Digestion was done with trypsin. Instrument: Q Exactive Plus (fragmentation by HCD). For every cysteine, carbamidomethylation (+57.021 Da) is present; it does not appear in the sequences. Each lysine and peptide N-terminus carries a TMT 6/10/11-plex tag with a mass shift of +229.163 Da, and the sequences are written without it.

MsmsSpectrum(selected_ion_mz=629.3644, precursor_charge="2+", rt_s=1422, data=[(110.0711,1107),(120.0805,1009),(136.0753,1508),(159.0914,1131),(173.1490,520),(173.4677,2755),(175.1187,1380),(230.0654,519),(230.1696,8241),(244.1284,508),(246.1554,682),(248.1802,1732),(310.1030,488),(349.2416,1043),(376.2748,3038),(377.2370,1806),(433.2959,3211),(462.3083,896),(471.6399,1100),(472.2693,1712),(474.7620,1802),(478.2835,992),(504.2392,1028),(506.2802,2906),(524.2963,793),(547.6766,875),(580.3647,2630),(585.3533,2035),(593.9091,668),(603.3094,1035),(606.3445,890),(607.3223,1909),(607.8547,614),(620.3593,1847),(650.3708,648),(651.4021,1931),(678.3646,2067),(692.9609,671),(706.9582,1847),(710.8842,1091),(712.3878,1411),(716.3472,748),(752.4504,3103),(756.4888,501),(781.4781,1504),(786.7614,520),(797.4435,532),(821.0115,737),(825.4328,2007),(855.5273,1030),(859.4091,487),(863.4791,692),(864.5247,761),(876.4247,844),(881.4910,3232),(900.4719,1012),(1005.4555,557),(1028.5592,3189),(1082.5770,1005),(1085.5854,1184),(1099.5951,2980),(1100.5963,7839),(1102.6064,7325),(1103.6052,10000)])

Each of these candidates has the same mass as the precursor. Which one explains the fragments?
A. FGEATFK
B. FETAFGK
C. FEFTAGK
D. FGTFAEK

B, namely FETAFGK. Matched b and y ions: 3 for A, 11 for B, 7 for C and 3 for D.

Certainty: secure
Labelled peaks: 230.1696: tag ion; 881.4910: y6; 433.2959: y2; 752.4504: y5; 376.2748: y1; 506.2802: b2; 580.3647: y3; 678.3646: b4; 825.4328: b5; 651.4021: y4; 607.3223: b3; 620.3593: precursor-H2O++; 377.2370: b1; 349.2416: a1; 120.0805: imm F; 478.2835: a2; 863.4791: y6-H2O; 650.3708: a4; 797.4435: a5